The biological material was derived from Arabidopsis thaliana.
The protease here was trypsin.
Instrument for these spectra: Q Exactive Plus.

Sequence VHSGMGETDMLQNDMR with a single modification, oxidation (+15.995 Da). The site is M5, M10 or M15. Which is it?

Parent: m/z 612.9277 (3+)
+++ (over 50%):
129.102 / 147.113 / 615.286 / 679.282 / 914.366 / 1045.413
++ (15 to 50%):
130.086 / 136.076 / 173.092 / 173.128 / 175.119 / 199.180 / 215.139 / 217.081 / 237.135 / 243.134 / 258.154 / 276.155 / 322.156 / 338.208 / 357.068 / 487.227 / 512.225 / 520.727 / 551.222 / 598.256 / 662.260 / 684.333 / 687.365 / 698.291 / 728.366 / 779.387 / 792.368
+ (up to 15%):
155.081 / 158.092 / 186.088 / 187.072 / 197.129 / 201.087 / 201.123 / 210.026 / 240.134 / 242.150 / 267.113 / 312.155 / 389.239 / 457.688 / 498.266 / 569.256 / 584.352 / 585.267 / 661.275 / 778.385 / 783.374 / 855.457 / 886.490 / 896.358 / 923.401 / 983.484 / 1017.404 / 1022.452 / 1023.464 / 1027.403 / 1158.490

Ion(s) y4 at 551.222, y5 at 679.282 and b10 at 1045.413: match for M15, no match for M10. The fragment evidence, y5 at 679.282, b9 at 914.366 and b10 at 1045.413, agrees with M15 but not with M5. The site is M15: VHSGMGETDMLQNDM(ox)R.

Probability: 0.99
Assigned peaks:
158.092 → y1-NH3
175.119 → y1
237.135 → b2
258.154 → y2-CH4SO
267.113 → y4-H2O++
322.156 → y2
457.688 → b9++
487.227 → y4-CH4SO
512.225 → b5
551.222 → y4
569.256 → b6
615.286 → y5-CH4SO
661.275 → y5-H2O
662.260 → y5-NH3
679.282 → y5
698.291 → b7
728.366 → y6-CH4SO
792.368 → y6
896.358 → b9-H2O
914.366 → b9
923.401 → y7
1027.403 → b10-H2O
1045.413 → b10
1158.490 → b11